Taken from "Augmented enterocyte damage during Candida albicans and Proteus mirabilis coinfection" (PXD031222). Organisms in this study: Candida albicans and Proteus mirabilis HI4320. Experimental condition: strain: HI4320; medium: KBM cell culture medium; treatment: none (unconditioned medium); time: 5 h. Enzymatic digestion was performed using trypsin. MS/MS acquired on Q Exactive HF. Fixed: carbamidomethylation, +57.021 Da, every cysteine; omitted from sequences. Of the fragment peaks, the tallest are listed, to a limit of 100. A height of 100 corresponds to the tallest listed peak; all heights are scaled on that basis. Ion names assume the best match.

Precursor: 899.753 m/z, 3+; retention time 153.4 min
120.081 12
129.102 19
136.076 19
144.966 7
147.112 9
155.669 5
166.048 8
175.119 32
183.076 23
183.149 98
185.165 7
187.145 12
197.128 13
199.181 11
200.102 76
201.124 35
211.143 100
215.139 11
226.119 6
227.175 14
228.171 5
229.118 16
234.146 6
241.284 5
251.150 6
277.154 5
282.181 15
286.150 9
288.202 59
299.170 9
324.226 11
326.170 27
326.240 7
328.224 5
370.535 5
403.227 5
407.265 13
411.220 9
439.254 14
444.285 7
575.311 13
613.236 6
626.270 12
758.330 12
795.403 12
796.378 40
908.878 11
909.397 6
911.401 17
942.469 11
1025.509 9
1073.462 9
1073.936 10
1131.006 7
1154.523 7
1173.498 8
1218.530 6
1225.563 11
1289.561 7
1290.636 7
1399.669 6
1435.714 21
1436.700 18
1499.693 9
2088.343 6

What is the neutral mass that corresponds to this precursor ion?
A neutral mass of 2696.237 Da follows from (m/z − 1.00728) × 3.

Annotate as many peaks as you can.
imm(F) 120.081; imm(Y) 136.076; y(1) 175.119; a(2) 201.124; b(2) 229.118; y(2)-NH3 286.150; internal-LPL 324.226; b(3) 326.170; internal-LIT 328.224; b(4) 439.254; y(4) 626.270; y(12)²⁺ 758.330; y(6) 796.378; y(15)²⁺ 908.878; y(7) 911.401; y(18)²⁺ 1073.462; y(9) 1173.498

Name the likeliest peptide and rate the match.
1) DLPLITIDGEDARDFDDAVYCQR | confident

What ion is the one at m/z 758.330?
It is y(12)²⁺ at m/z 758.330: the last 12 residues (ARDFDDAVYCQR), charge 2+.